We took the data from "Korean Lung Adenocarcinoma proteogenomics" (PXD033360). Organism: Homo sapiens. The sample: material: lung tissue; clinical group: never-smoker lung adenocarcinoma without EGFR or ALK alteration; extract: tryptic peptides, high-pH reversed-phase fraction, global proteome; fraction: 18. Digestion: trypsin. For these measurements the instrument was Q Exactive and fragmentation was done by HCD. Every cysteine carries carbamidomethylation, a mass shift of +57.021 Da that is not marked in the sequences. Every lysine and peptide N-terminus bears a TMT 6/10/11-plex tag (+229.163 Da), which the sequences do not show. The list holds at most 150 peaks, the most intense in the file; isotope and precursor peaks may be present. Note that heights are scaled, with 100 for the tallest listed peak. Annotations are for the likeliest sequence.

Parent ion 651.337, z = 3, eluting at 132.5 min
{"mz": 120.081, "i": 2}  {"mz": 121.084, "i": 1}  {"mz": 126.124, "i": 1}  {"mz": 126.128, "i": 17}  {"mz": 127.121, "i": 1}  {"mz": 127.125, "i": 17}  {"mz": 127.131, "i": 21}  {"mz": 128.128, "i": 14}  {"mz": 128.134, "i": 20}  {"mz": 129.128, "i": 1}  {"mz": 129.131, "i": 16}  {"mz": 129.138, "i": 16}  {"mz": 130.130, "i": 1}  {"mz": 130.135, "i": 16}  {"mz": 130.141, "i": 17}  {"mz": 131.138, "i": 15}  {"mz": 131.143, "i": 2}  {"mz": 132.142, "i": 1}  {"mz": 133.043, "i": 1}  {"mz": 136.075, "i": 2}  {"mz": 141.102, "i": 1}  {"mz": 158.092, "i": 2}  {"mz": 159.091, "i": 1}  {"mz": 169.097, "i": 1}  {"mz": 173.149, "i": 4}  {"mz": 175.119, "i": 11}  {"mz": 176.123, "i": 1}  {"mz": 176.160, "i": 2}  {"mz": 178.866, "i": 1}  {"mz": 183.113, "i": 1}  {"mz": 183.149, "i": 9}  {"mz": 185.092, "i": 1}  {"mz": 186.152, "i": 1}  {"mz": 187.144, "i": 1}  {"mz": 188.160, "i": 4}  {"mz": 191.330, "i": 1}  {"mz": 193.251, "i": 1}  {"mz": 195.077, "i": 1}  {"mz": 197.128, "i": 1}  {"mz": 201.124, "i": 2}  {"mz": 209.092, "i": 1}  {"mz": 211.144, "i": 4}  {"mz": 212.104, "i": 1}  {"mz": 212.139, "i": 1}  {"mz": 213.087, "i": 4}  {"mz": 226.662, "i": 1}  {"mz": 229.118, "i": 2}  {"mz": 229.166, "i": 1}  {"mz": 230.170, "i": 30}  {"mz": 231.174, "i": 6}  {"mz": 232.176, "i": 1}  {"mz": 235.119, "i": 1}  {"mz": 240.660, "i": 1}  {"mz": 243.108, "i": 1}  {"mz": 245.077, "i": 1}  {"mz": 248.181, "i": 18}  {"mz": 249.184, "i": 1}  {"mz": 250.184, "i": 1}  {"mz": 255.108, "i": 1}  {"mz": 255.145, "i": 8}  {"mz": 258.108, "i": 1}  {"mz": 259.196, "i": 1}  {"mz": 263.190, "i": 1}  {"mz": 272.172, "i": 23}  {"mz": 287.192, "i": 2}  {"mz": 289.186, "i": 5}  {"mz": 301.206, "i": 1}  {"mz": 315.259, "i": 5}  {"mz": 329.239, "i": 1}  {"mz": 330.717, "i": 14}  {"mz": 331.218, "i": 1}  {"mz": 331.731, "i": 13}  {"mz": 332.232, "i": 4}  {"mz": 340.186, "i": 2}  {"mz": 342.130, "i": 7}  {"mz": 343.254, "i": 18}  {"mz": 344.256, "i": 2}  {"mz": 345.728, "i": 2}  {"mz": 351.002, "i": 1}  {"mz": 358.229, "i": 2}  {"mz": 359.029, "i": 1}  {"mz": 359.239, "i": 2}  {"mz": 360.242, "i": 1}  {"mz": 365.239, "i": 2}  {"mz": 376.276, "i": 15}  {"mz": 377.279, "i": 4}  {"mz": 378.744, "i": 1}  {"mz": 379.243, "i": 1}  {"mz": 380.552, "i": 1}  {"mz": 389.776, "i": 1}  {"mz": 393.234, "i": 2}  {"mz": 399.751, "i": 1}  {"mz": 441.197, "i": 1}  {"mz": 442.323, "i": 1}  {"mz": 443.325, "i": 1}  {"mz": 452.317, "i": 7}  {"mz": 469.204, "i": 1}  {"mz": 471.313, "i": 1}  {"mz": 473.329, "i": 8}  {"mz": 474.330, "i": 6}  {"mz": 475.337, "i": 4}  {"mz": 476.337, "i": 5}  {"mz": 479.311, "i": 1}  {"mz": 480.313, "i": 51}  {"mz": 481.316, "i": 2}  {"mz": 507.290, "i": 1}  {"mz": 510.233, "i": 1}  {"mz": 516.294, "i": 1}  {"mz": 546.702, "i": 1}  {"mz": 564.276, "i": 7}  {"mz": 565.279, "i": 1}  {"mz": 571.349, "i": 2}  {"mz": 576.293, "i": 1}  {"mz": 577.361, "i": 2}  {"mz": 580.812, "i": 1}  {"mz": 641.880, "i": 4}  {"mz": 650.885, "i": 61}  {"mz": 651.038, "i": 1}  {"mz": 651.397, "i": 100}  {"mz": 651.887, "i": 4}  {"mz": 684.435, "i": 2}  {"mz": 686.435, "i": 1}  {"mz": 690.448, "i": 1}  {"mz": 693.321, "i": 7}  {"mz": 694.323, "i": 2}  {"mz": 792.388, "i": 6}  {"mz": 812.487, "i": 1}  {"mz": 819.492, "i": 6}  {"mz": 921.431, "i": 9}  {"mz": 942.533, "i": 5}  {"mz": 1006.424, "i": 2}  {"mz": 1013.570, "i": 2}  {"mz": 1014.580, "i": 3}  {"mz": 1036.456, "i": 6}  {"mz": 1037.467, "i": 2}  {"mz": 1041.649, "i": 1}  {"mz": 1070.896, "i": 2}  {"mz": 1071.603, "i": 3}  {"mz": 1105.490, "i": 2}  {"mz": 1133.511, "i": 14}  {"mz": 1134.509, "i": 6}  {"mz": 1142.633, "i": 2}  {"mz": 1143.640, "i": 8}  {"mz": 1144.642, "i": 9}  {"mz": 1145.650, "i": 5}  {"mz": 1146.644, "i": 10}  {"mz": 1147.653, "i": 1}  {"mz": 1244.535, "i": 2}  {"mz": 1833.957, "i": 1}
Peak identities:
y1+ +R 175.12
y2+ +P 272.17
y4+ +YE 564.28
y5+ +E 693.32
y6+ +V 792.39
y7+ +E 921.43
y8+ +D 1036.46
y9+ +P 1133.51
b1+ +L 343.25
b2+ +H 480.31
b2++ 240.66
b3+ +P 577.36
b3++ 289.19
b4+ +L 690.45
b4++ 345.73
b5+ +E 819.49
b7++ +PD 516.29
b8++ +E 580.81
y1-NH3+ 158.09
y2-NH3+ 255.15
y10-H2O+ 1244.54
b7-H2O+ 1013.57
b7-H2O++ 507.29
a1+ 315.26
a2+ 452.32
int(PL-CO) 183.15
int(PD-CO) 185.09
int(EV-CO) 201.12
int(PL) 211.14
int(PD) 213.09
int(EV) 229.12
int(HP) 235.12
int(DE) 245.08
int(PLE) 340.19
int(EPD) 342.13
int(PDEV) 441.20
imm. Y 136.08
whole tag 230.17
tag reporter 126.12
tag reporter 126.13
tag reporter 127.12
tag reporter 127.13
tag reporter 127.13
tag reporter 128.13
tag reporter 128.13
tag reporter 129.13
tag reporter 129.13
tag reporter 129.14
tag reporter 130.13
tag reporter 130.14
tag reporter 130.14
tag reporter 131.14
tag reporter 131.14
tag reporter isotope 132.14
y1+ isotope 176.12
whole tag isotope 231.17
whole tag 2nd isotope 232.18
b1+ isotope 344.26
b2+ isotope 481.32
y4+ isotope 565.28
y5+ isotope 694.32
y8+ isotope 1037.47
y9+ isotope 1134.51
Candidate peptides:
* LHPLEPDEVEYEPR (high, 99%)
Formula: C85[13C]4H135N20[15N]O28
Calculated mass: 1950.9890 Da
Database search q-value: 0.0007
From protein: Leucyl-cystinyl aminopeptidase (LNPEP, Q9UIQ6)
Position in protein: 36-49
Peptide ends: one end was not made by the enzyme
Order taken from the database: Y11-E12